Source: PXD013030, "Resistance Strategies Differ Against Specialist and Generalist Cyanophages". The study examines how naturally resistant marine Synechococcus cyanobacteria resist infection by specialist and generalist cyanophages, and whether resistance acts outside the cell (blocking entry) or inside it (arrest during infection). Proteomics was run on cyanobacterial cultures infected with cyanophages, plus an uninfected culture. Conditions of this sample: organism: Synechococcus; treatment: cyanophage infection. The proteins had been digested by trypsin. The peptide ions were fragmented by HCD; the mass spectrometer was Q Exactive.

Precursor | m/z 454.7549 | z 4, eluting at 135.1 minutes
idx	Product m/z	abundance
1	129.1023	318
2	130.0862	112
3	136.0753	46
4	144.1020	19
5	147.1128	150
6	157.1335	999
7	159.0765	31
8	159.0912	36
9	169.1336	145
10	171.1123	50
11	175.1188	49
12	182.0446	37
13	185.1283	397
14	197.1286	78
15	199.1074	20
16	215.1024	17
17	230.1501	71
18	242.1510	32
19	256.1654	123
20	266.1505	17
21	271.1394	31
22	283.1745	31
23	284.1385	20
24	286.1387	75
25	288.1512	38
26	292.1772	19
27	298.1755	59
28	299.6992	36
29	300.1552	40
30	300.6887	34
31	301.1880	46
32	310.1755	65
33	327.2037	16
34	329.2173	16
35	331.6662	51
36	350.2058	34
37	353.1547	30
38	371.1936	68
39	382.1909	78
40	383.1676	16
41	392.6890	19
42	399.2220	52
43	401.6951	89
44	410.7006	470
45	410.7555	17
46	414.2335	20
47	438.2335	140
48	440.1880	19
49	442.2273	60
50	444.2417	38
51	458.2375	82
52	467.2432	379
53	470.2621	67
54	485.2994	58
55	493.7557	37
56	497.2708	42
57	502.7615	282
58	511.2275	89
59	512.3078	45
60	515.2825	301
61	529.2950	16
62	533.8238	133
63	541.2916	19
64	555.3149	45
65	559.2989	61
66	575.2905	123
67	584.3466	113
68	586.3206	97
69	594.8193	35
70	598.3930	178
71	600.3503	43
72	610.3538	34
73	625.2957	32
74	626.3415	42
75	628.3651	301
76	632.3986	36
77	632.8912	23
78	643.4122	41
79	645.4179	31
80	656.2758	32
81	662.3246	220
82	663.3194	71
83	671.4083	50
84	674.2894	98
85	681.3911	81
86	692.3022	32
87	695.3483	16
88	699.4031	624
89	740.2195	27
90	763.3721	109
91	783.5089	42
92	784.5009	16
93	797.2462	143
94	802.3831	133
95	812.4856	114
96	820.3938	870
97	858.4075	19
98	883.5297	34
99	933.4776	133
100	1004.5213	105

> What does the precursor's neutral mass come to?
Computed: 1814.990 Da. Method: (m/z − 1.00728) × 4.

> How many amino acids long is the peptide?
18 residues in total.

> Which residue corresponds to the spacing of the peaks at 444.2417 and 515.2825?
A gap of 71.0408 fits alanine (A), residue mass 71.0371.

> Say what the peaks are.
y1+ +K = 147.1128; y2+ +Y = 310.1755; y4+ +GA = 438.2335; y5+ +H = 575.2905; y5++ = 288.1512; y6+ +S = 662.3246; y6++ = 331.6662; y7+ +T = 763.3721; y7++ = 382.1909; y8+ +G = 820.3938; y8++ = 410.7006; y9+ +I = 933.4776; y9++ = 467.2432; y10+ +A = 1004.5213; y10++ = 502.7615; y11++ +I = 559.2989; y12++ +A = 594.8193; b2+ +TK = 230.1501; b3+ +V = 329.2173; b4+ +D = 444.2417; b5+ +A = 515.2825; b6+ +L = 628.3651; b7+ +A = 699.4031; b7++ = 350.2058; b8+ +I = 812.4856; b9+ +A = 883.5297; y1-H2O+ = 129.1023; y1-NH3+ = 130.0862; y8-H2O+ = 802.3831; y8-H2O++ = 401.6951; y9-H2O++ = 458.2375; y10-H2O++ = 493.7557; b5-H2O+ = 497.2708; b6-H2O+ = 610.3538; b7-H2O+ = 681.3911; a7+ = 671.4083; internal-AL-CO = 157.1335; internal-GT = 159.0765; internal-IG = 171.1123; internal-AL = 185.1283; internal-VD = 215.1024; internal-AIG = 242.1510; internal-ALA = 256.1654; internal-VDA = 286.1387; internal-DAL = 300.1552; internal-SHGA = 353.1547; internal-DALA = 371.1936; internal-GTSH = 383.1676; internal-VDAL = 399.2220; internal-KVDA = 414.2335; imm Y = 136.0753

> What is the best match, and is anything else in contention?
TKVDALAIAIGTSHGAYK (0.99)

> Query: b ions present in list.
b2, b3, b4, b5, b6, b7, b8 and b9.

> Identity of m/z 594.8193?
It is y12++ at m/z 594.8193: the last 12 residues (AIAIGTSHGAYK), charge 2+.

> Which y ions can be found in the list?
y1, y2, y4, y5, y6, y7, y8, y9, y10, y11 and y12.